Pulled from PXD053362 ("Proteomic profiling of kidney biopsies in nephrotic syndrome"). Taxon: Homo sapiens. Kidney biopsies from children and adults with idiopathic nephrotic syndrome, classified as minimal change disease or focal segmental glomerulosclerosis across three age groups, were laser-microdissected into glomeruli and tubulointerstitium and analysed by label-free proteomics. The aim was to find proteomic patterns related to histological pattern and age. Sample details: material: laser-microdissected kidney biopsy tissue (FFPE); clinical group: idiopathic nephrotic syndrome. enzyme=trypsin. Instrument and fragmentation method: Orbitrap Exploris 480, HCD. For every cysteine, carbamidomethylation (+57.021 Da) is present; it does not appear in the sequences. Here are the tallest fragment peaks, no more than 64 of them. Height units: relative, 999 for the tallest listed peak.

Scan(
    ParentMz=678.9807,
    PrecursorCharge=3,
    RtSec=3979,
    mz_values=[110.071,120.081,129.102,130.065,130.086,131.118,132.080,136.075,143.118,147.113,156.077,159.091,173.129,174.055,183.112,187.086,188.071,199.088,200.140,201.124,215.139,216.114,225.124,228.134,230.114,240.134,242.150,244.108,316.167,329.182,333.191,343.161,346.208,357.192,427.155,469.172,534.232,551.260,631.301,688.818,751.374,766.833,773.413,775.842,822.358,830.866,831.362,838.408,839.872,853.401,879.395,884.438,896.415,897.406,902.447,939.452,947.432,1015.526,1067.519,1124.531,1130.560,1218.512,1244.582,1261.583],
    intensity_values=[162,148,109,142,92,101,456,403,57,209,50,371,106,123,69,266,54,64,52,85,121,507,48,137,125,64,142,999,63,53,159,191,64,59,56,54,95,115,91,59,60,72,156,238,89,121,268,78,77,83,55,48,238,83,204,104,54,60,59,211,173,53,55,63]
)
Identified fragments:
imm H	110.071
y1-H2O	129.102
y1-NH3	130.086
y1	147.113
imm W	159.091
internal SL-CO	173.129
internal SL-H2O	183.112
internal SL	201.124
a2	216.114
internal QT	230.114
internal LQ	242.150
b2	244.108
y2-NH3	316.167
internal LQS	329.182
y2	333.191
b3	357.192
internal SSDH	427.155
y3-NH3	534.232
y3	551.260
y10(2+)	631.301
y11(2+)	688.818
y5	751.374
y13-H2O(2+)	766.833
y13(2+)	775.842
y14-H2O(2+)	830.866
y14-NH3(2+)	831.362
y6	838.408
y14(2+)	839.872
y15(2+)	896.415
y7	939.452
y8	1067.519
y9	1124.531
y10-NH3	1244.582
y10	1261.583
Possible peptides:
* GWLQSSDHGQTSSLW[Dioxidation]WK	90%
Modifications: dioxidation on W15
Error: -1.4 ppm
Intensity explained: 60%
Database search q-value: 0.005
Source protein: p53 apoptosis effector related to PMP-22 (PERP, Q96FX8)
Residues: 34-50
Organism: Homo sapiens
Precursor neutral mass: 2033.920 Da